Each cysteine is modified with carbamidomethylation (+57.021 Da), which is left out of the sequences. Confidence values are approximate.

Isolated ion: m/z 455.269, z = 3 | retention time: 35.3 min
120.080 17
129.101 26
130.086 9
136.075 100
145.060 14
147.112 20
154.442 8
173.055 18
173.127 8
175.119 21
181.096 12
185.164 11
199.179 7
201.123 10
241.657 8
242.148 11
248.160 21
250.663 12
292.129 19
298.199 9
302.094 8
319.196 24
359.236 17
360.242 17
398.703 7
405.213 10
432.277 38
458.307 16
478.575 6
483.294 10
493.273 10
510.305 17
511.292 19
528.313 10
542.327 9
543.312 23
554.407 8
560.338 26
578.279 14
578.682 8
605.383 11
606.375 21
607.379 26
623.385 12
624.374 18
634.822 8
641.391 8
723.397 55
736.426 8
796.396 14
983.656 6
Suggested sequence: QKGTLLYQLATK (confident, 99%)
Modifications: none
Molecular formula: C62H106N16O18
Monoisotopic mass: 1362.7871 Da
Bond coverage: 7 of 11
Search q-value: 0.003
Source protein: Probable glutamine--tRNA ligase (qars-1, O62431)
Protein positions: 46-57
Protein's organism: Caenorhabditis elegans
Neutral mass: 1362.785 Da
Residues the ladder does not order: Q1-L5
Peaks accounted for: y1 147.11 | y2 248.16 | y3 319.20 | y4 432.28 | y5 560.34 | y6 723.40 | b5 528.31 | b6 641.39 | y1-H2O 129.10 | y1-NH3 130.09 | y5-H2O 542.33 | y5-NH3 543.31 | b2-H2O^2 120.08 | b5-H2O 510.31 | b5-NH3 511.29 | b6-H2O 623.39 | b6-NH3 624.37 | int(QL) 242.15 | int(YQ) 292.13 | int(LYQ) 405.21 | imm. Y 136.08

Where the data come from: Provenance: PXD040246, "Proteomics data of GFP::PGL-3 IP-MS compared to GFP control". organism=Caenorhabditis elegans. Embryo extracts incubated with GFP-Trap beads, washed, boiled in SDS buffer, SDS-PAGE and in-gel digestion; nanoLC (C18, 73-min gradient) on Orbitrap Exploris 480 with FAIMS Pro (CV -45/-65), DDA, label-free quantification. Recorded for this sample: material: embryos; treatment: heat stress (26 °C); extract: GFP-Trap immunoprecipitation. Digestion of the proteins employed trypsin. These are HCD spectra acquired on Orbitrap Exploris 480.